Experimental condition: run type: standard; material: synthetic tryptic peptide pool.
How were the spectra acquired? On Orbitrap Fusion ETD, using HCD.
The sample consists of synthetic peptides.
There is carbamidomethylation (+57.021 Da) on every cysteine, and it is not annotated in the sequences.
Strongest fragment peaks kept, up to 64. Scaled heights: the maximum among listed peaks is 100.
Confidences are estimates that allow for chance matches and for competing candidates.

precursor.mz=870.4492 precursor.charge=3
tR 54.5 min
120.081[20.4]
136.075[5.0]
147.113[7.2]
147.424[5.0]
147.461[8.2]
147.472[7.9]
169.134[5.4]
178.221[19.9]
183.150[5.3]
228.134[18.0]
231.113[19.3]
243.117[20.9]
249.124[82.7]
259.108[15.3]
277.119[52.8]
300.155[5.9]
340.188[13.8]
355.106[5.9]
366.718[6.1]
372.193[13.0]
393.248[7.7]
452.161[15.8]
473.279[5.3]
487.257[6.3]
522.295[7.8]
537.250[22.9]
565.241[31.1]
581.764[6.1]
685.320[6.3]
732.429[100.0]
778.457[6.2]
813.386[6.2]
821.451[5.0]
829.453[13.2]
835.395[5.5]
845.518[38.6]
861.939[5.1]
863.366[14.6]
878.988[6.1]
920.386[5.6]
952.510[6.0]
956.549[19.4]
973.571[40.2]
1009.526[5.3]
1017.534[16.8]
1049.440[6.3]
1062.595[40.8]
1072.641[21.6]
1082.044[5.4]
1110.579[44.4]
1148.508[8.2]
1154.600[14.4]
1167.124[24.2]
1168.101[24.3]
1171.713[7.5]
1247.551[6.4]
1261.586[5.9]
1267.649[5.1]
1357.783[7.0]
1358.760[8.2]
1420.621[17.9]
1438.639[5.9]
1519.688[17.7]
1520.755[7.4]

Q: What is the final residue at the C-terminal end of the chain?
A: Lysine [K].

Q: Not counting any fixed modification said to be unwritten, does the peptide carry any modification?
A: The answer is no.

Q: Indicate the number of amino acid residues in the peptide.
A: The peptide is 22 residues long.

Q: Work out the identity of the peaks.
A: y1 147.113, y3 393.248, y4 522.295, y6 732.429, y6^2+ 366.718, y7 845.518, y8 973.571, y9 1072.641, y10 1171.713, y12 1357.783, y14^2+ 829.453, y15^2+ 878.988, y17^2+ 1017.534, y18^2+ 1082.044, y19^2+ 1110.579, y20^2+ 1167.124, b2 277.119, b12 1438.639, y8-17 956.549, b2-18 259.108, b3-18 372.193, b12-18 1420.621, b13-18 1519.688, a2 249.124, int(VQ) 228.134, int(LGE) 300.155, int(PLE) 340.188, int(PLEF) 487.257, immonium F 120.081, immonium Y 136.075

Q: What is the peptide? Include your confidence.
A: EFLGENYVHYGEVVQLPLEFVK, probability 0.99

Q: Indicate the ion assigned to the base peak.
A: The ion observed at m/z 732.429 is y6. It represents the last 6 residues (PLEFVK), charge 1+.

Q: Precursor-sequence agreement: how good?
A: m/z calculated: 870.4477. Resulting error: +1.7 ppm.